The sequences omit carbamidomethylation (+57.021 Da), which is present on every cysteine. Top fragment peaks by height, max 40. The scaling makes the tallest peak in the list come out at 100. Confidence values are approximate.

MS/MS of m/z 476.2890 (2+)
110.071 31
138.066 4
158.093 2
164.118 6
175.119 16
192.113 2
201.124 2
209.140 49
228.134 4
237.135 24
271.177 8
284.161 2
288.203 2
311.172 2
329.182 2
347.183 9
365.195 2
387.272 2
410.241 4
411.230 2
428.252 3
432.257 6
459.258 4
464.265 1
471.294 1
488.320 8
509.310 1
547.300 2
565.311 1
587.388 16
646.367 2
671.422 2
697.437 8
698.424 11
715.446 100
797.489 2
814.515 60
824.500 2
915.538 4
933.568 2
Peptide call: HVQVTVIR
Probability correct: 99%
Lower-ranked matches: -
PTMs: none
Monoisotopic mass: 950.5661 Da
Precursor mass error: -2.8 ppm
Share of listed intensity explained: 90%
Cleavages seen: 7 of 7
Precursor neutral mass: 950.563 Da
Order not shown by the fragments: none
Annotated peaks: immonium H at 110.071, y1-NH3 at 158.093, y1 at 175.119, int. VT at 201.124, a2 at 209.140, int. VQ at 228.134, b2 at 237.135, y2-NH3 at 271.177, y2 at 288.203, int. QVT-H2O at 311.172, int. QVT at 329.182, b3-H2O at 347.183, b3 at 365.195, y3 at 387.272, int. VQVT at 428.252, b4 at 464.265, y4-NH3 at 471.294, y4 at 488.320, b5-H2O at 547.300, b5 at 565.311, y5 at 587.388, b6-H2O at 646.367, y6-H2O at 697.437, y6-NH3 at 698.424, y6 at 715.446, y7-NH3 at 797.489, y7 at 814.515

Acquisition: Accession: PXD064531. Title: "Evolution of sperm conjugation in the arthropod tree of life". Sample conditions: organism: Cuerna striata; material: spermatostyles (pooled from several males); extract: SDS-PAGE gel slice, in-gel tryptic digest; fraction: gel slice 3. Proteolysis was carried out with trypsin. Spectra from Orbitrap Fusion Lumos.